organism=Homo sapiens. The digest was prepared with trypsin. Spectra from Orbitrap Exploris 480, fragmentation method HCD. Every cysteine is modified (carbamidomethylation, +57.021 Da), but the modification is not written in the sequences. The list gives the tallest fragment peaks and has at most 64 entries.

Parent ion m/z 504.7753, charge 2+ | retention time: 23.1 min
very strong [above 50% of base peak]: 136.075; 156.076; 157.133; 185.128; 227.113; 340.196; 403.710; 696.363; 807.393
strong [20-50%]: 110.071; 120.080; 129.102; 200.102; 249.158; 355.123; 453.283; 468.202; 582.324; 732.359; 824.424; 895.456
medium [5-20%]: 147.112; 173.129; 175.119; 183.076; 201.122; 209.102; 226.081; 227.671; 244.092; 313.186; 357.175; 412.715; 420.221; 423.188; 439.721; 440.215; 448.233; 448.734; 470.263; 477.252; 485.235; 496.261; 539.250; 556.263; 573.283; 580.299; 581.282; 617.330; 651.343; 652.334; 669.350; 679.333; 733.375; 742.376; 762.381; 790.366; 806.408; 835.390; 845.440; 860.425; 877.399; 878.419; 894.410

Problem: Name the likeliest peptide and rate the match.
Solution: LAQDGAHVVV [95%]

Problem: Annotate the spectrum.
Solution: 453.283 = y4 | 696.363 = y7 | 824.424 = y8 | 412.715 = y8(2+) | 895.456 = y9 | 448.233 = y9(2+) | 185.128 = b2 | 313.186 = b3 | 485.235 = b5 | 556.263 = b6 | 806.408 = y8-H2O | 807.393 = y8-NH3 | 403.710 = y8-H2O(2+) | 439.721 = y9-NH3(2+) | 468.202 = b5-NH3 | 539.250 = b6-NH3 | 157.133 = a2 | 496.261 = parent-NH3(2+) | 200.102 = AQ internal | 209.102 = AH internal | 244.092 = QD internal | 110.071 = imm(H)